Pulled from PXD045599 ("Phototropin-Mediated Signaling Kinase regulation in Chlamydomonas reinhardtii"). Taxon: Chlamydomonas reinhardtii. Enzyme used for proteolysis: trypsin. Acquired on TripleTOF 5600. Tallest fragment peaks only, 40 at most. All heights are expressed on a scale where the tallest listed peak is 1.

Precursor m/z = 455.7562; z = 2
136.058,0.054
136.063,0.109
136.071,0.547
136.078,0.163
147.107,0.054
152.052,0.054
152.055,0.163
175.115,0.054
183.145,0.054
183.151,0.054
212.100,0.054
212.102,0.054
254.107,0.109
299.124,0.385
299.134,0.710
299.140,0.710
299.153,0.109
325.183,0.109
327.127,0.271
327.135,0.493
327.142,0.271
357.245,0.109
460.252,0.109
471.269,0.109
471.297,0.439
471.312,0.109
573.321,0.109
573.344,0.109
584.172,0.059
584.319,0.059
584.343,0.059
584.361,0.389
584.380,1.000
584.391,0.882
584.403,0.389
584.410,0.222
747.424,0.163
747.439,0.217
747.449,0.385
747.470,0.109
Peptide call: YYIGGPIK 0.98
Elemental formula: C45H67N9O11
Theoretical neutral mass: 909.4960 Da
Matched intensity: 33%
Bonds covered: 4 of 7
Measured neutral mass: 909.498 Da
Residues the ladder does not order: P6-K8
Peak labels: [(136.078, "Y immonium"), (212.102, "internal GGP"), (299.140, "a2"), (327.135, "b2"), (357.245, "y3"), (471.297, "y5"), (584.380, "y6"), (747.439, "y7")]